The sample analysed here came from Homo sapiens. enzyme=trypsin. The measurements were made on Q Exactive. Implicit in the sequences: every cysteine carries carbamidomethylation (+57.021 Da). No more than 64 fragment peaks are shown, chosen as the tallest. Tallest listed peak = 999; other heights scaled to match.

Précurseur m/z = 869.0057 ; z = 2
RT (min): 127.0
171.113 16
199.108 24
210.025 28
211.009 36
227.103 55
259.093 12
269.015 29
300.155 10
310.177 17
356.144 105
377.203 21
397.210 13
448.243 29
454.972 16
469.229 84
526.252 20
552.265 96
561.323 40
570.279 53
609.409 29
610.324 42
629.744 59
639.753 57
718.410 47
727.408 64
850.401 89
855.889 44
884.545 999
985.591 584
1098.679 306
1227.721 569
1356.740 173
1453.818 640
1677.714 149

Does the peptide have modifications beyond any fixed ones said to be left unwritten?
Yes, the peptide is modified: deamidation on Q15.

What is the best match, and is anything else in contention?
GLLPEELTPLILATQ(+0.98)K (95%)

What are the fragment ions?
b2	171.113
int(TP)	199.108
int(PE)	227.103
int(EE)	259.093
int(PEE)	356.144
y3	377.203
y4	448.243
int(LPEE)	469.229
y5	561.323
int(PEELT)	570.279
y13-H2O++	718.410
y13++	727.408
y8	884.545
y9	985.591
y10	1098.679
y11	1227.721
y13	1453.818

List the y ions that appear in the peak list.
y3, y4, y5, y8, y9, y10, y11 and y13.

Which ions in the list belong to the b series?
b2.